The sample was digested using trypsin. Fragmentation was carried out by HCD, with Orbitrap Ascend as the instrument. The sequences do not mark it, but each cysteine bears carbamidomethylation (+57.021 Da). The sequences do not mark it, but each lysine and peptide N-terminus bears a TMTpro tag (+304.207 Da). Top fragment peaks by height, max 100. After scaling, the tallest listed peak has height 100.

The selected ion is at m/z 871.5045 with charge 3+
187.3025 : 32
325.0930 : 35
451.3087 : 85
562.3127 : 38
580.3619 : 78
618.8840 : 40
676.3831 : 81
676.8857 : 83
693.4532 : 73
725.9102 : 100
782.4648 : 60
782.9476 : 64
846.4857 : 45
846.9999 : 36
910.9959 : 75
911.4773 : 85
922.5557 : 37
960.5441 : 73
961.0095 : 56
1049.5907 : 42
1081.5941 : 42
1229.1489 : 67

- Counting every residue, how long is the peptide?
  14 residues in total.

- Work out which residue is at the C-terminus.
  K (lysine).

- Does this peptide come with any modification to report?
  No, none.

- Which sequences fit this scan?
    KQEEIDVIQEVLEK, probability 99%

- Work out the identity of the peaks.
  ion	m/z
y1	451.3087
y2	580.3619
y3	693.4532
y6	1049.5907
b5^2+	618.8840
b6^2+	676.3831
b7^2+	725.9102
b8^2+	782.4648
b9^2+	846.4857
b10^2+	910.9959
b11^2+	960.5441
b13^2+	1081.5941
b6^2+ isotope	676.8857

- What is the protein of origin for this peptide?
  Midasin (MDN1, Q9NU22, Homo sapiens), residues 1312 to 1325.

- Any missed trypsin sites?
  Yes; the enzyme missed 1, after K1.

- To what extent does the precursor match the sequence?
  Calc. m/z 871.5157, error -12.9 ppm.